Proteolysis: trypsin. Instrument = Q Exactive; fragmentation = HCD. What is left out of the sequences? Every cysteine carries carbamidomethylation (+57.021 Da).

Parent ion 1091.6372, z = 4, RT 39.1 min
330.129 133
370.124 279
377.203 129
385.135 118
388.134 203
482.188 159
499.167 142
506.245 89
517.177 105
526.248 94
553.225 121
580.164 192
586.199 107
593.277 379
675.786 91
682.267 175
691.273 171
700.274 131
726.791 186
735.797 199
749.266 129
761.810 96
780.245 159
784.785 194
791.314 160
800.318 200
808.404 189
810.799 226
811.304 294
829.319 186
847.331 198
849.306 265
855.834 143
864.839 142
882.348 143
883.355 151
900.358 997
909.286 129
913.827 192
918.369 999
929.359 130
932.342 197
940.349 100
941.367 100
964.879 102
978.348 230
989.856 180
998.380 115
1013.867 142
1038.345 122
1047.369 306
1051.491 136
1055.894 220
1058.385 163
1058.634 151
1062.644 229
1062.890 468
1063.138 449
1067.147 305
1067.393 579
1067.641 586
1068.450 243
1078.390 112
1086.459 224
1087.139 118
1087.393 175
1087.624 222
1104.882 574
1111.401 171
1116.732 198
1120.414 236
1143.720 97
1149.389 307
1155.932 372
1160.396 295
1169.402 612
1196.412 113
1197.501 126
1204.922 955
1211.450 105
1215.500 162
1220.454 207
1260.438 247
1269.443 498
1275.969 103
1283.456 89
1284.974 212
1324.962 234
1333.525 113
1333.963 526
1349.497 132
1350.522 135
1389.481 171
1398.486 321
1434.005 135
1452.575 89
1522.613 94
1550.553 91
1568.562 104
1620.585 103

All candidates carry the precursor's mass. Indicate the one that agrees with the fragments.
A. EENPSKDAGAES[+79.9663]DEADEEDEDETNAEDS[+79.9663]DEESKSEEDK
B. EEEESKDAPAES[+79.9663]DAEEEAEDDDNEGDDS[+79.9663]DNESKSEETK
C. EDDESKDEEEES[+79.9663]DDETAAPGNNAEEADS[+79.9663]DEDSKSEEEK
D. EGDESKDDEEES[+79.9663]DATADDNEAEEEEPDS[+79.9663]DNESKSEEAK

Choice B (EEEESKDAPAES[+79.9663]DAEEEAEDDDNEGDDS[+79.9663]DNESKSEETK). Totals of matched b and y ions: 0 for A, 34 for B, 0 for C and 2 for D.

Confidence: 0.99
Ions assigned: internal AEE = 330.13; b3-H2O+ = 370.12; y3+ = 377.20; b3+ = 388.13; b4-H2O+ = 499.17; y4+ = 506.25; b4+ = 517.18; y9++ = 526.25; internal PAES[+79.9663]D = 580.16; b5-H2O+ = 586.20; y5+ = 593.28; y12-H3PO4++ = 675.79; b13-H3PO4++ = 700.27; b14-H3PO4++ = 735.80; b13++ = 749.27; y14-H3PO4++ = 761.81; b14++ = 784.79; b15-H3PO4++ = 800.32; y7+ = 808.40; y14++ = 810.80; y14++ M+1 = 811.30; b7-H2O+ = 829.32; b7+ = 847.33; b15++ = 849.31; b16-H3PO4++ = 864.84; y16-H3PO4++ = 883.36; b8-H2O+ = 900.36; b16++ = 913.83; b8+ = 918.37; b17-H3PO4++ = 929.36; y16++ = 932.34; b18-H3PO4++ = 964.88; b17++ = 978.35; y17++ = 989.86; b18++ = 1013.87; y18++ = 1047.37; y9+ = 1051.49; y19-H3PO4++ = 1055.89; prec-H3PO4++++ = 1067.15; prec-H3PO4++++ M+1 = 1067.39; prec-H3PO4++++ M+2 = 1067.64; b10-H2O+ = 1068.45; b19++ = 1078.39; b10+ = 1086.46; prec-H2O++++ = 1087.14; prec-H2O++++ M+1 = 1087.39; y19++ = 1104.88; y20-H3PO4++ = 1120.41; y30+++ = 1149.39; y21-H3PO4++ = 1155.93; y20-H2O++ = 1160.40; y20++ = 1169.40; y21-NH3++ = 1196.41; b11-H2O+ = 1197.50; y21++ = 1204.92; b11+ = 1215.50; y22-H3PO4++ = 1220.45; y22-H2O++ = 1260.44; y22++ = 1269.44; y23-H3PO4++ = 1284.97; y23-H2O++ = 1324.96; y11+ = 1333.53; y23++ = 1333.96; y24-H3PO4++ = 1349.50; y24-H2O++ = 1389.48; y24++ = 1398.49; y25++ = 1434.01; y14-H3PO4+ = 1522.61; b14-H2O+ = 1550.55; b14+ = 1568.56; y14+ = 1620.59